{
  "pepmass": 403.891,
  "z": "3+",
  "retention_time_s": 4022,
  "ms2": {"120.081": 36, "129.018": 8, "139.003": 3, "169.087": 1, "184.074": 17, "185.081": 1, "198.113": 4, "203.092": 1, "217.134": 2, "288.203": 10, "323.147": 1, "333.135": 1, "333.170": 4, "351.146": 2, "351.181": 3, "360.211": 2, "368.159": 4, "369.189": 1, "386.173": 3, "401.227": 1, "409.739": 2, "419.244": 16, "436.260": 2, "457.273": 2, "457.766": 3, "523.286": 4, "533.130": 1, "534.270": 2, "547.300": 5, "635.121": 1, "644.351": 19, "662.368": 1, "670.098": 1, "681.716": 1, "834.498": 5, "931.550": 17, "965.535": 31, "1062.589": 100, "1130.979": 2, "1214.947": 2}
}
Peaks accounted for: 120.081 immonium F | 217.134 a2 | 401.227 y6-NH3²⁺ | 409.739 y6²⁺ | 419.244 y3 | 523.286 y8-NH3²⁺ | 534.270 y4 | 547.300 internal FRKD | 644.351 y5-H2O | 662.368 y5 | 965.535 y7 | 1062.589 y8
Sequence: FPFRKDLRM
Confidence: 99%
Mods: none | Chemical formula: C56H88N16O12S | Monoisotopic mass: 1208.6488 Da | Intensity explained: 67% | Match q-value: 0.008 | Protein: mRNA-capping enzyme (RNGTT, O60942) | Residues the ladder does not order: L7-M9

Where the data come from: Sample species: Homo sapiens. Experimental condition: material: primary tumor tissue (rectum); clinical group: rectum adenocarcinoma; extract: HLA class I peptides (W6/32 immunoprecipitation). Which protease was used? None; the peptides were measured undigested. Spectra from Orbitrap Ascend.